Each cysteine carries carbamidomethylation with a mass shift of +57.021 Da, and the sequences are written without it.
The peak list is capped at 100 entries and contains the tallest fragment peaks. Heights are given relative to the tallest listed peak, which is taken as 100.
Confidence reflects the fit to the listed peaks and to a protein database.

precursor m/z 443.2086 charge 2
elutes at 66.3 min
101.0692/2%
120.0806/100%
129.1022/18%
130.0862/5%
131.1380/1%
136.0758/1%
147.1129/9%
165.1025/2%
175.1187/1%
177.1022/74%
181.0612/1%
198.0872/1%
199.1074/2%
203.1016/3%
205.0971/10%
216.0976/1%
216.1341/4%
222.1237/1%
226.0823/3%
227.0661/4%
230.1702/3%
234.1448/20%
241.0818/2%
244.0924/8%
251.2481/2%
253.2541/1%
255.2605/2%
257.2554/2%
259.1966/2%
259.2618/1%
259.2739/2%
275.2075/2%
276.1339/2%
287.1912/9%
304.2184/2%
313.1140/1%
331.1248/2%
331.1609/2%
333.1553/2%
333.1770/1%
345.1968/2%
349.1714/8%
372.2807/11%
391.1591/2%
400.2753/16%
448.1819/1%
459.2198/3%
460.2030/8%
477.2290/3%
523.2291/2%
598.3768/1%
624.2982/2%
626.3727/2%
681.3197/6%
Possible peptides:
  GFGFQDSK, secure
Modified residues: none; Formula: C40H56N10O13; Calculated mass: 884.4028 Da; Share of listed intensity explained: 78%; Protein: Peptidyl-prolyl cis-trans isomerase (MGAL_10B026660, A0A8B6BIH5); Position in protein: 59-66; Taxon: Mytilus galloprovincialis; Residues whose order the peaks leave open: G1-F2
What each peak is: 147.1129 y1, 234.1448 y2, 349.1714 y3, 477.2290 y4, 624.2982 y5, 681.3197 y6, 205.0971 b2, 129.1022 y1-H2O, 130.0862 y1-NH3, 216.1341 y2-H2O, 331.1609 y3-H2O, 459.2198 y4-H2O, 460.2030 y4-NH3, 177.1022 a2, 216.0976 internal QD-CO, 244.0924 internal QD, 276.1339 internal FQ, 313.1140 internal QDS-H2O, 331.1248 internal QDS, 333.1553 internal GFQ, 391.1591 internal FQD, 448.1819 internal GFQD, 101.0692 immonium Q, 120.0806 immonium F

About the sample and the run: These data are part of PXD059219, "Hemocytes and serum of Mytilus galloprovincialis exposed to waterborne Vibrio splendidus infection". Organism(s): Mytilus galloprovincialis. Hemolymph pools centrifuged into hemocytes and serum; urea/thiourea/CHAPS lysis, acetone precipitation, TCEP/IAA, trypsin digestion; TMT-10plex labelling (5 control, 5 infected), high-pH reversed-phase fractionation into 8 fractions; nanoLC-MS/MS on LTQ-Orbitrap Elite. Sample conditions: run type: fraction series; material: hemocytes; tmt mix: 5 control and 5 Vibrio splendidus infected pools; fraction: high pH fraction 1. Proteins were subjected to digestion with trypsin. Acquisition instrument: LTQ Orbitrap Elite.